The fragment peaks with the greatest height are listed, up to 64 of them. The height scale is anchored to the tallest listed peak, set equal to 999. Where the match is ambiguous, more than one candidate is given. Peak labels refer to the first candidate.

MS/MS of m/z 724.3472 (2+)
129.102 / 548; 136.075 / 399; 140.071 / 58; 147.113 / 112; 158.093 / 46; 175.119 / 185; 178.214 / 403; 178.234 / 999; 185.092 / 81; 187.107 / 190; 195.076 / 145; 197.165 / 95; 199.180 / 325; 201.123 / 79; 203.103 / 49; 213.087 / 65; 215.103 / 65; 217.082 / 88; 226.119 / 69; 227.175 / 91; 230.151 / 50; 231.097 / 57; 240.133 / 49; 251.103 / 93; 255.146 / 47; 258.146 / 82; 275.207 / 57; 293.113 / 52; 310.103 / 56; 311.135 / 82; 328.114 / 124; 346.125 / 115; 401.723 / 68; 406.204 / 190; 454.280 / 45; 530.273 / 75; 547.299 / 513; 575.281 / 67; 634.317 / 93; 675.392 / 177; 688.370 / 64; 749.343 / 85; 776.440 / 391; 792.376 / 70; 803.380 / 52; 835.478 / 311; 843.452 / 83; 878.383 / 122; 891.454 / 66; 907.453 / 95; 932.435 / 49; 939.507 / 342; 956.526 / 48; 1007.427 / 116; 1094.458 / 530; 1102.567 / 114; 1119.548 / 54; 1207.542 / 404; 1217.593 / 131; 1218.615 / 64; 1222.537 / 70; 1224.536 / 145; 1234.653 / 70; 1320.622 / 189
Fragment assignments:
175.119 y1
547.299 y4
675.392 y5
776.440 y6
939.507 y7
1102.567 y8
1217.593 y9
231.097 b2
346.125 b3
158.093 y1-NH3
530.273 y4-NH3
213.087 b2-H2O
328.114 b3-H2O
203.103 a2
136.075 Imm-Y
Assignment: ETDYYTKPQFR
How sure: almost certain
Close rivals: none close
PTMs: none
Calculated mass: 1446.6779 Da
Matched intensity: 28%
Measured neutral mass: 1446.680 Da

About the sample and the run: Material from Arabidopsis thaliana was analysed. Sample conditions: strain: Col-0; method: IP-MS, 140 min gradient, Orbitrap. Proteolysis: trypsin. For these spectra the fragmentation method was HCD.